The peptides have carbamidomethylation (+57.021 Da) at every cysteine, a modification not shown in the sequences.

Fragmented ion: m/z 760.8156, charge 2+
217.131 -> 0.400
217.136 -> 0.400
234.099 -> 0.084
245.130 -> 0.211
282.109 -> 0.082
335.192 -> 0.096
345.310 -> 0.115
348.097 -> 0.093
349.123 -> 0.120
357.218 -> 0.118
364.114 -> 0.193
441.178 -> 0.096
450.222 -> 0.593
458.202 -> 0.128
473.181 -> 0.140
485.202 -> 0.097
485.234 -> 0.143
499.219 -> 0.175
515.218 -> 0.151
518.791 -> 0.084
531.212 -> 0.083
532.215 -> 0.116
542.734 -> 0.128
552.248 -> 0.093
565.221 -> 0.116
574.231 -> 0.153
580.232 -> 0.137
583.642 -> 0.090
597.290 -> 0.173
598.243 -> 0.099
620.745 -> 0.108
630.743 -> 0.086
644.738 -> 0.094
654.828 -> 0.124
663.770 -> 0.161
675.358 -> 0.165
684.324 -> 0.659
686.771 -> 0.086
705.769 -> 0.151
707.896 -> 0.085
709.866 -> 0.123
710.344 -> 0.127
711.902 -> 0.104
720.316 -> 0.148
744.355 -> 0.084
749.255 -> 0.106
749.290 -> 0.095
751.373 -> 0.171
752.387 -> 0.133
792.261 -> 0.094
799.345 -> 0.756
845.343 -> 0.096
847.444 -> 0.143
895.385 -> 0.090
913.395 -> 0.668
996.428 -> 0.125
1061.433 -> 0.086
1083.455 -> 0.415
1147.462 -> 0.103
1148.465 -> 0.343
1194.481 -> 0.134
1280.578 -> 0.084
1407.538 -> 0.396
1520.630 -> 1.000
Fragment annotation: 335.19 y(3); 450.22 y(4); 597.29 y(5); 684.32 y(6); 799.35 y(7); 913.40 y(8); 1147.46 y(10); 574.23 y(10)^2+; 1407.54 y(12); 245.13 b(2); 895.39 y(8)-18; 996.43 y(9)-64; 1083.46 y(10)-64; 565.22 y(10)-18^2+; 217.14 a(2); 1520.63 precursor
Sequence: LMESM(+15.99)NDSFDSTK (near certain)
Modified residues: oxidation on M5
Elemental formula: C61H97N15O26S2
Calculated monoisotopic mass: 1519.6171 Da
Intensity explained: 49%
Bonds covered: 9 of 12
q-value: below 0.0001
Taxon: Schizosaccharomyces pombe
Residues whose order the peaks leave open: S4-M5, S11-K13

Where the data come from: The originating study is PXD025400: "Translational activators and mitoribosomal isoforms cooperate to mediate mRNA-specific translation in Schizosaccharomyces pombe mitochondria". organism=Schizosaccharomyces pombe 927. The protein sample was treated with trypsin for digestion. Acquisition instrument: timsTOF Pro.